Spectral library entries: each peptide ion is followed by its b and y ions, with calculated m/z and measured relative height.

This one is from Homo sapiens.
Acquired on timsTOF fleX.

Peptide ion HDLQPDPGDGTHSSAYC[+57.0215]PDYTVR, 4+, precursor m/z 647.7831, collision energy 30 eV
375.235/567 (y3)
455.708/887 (y7++)
494.236/619 (b4)
516.723/515 (b10++)
538.298/626 (y4)
653.325/679 (y5)
706.315/492 (b6)
750.378/999 (y6)
758.327/544 (b15++)
839.858/842 (b16++)
893.378/507 (y16++)
910.409/671 (y7)
919.874/515 (b17++)
941.905/671 (y17++)
1270.545/97 (b12)

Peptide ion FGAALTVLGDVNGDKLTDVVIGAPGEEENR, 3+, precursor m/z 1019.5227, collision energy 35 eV
460.255/392 (b5)
536.257/761 (y10++)
660.372/307 (b7)
733.311/615 (y6)
773.456/507 (b8)
786.425/630 (b16++)
830.364/469 (y7)
894.462/546 (b18++)
901.401/430 (y8)
943.997/999 (b19++)
945.504/377 (b10)
958.422/476 (y9)
993.531/960 (b20++)
1006.998/661 (y19++)
1044.572/230 (b11)
1050.073/453 (b21++)
1071.506/200 (y10)
1078.583/423 (b22++)
1114.102/738 (b23++)
1158.615/177 (b12)
1170.575/546 (y11)
1299.156/630 (y25++)

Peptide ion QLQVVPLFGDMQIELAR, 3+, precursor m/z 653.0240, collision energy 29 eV
488.283/604 (y4)
568.345/999 (b5)
601.367/765 (y5)
665.398/715 (b6)
695.363/789 (y12++)
729.425/530 (y6)
778.482/888 (b7)
860.466/962 (y7)
925.551/987 (b8)
975.493/728 (y8)
1032.514/567 (y9)
1097.599/567 (b10)
1179.583/938 (y10)
1228.639/801 (b11)

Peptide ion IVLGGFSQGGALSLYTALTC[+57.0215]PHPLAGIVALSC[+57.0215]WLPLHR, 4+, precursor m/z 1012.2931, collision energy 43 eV
425.262/999 (y3)
522.315/457 (y4)
674.387/579 (b7)
802.446/887 (b8)
981.509/635 (y7)
987.526/93 (b11)
1068.541/672 (y8)
1206.146/448 (y21++)

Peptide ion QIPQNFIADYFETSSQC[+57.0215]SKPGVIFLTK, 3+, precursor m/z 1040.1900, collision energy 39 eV
508.313/519 (y4)
728.373/569 (b6)
874.540/291 (y8)
912.494/557 (b8)
1027.521/209 (b9)
1046.525/417 (y18++)
1139.557/386 (y20++)
1190.584/405 (b10)
1269.633/480 (y22++)
1326.654/999 (y23++)
1439.210/171 (y25++)

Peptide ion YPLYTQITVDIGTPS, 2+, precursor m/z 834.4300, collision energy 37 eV
203.103/999 (y2)
374.207/827 (b3)
474.256/666 (y5)
537.271/494 (b4)
589.283/930 (y6)
638.318/299 (b5)
688.351/700 (y7)
766.377/827 (b6)
789.399/471 (y8)
879.461/390 (b7)
902.483/517 (y9)
980.509/471 (b8)
1079.577/987 (b9)
1131.589/873 (y11)
1194.604/586 (b10)
1307.688/356 (b11)
1364.710/241 (b12)
1465.757/574 (b13)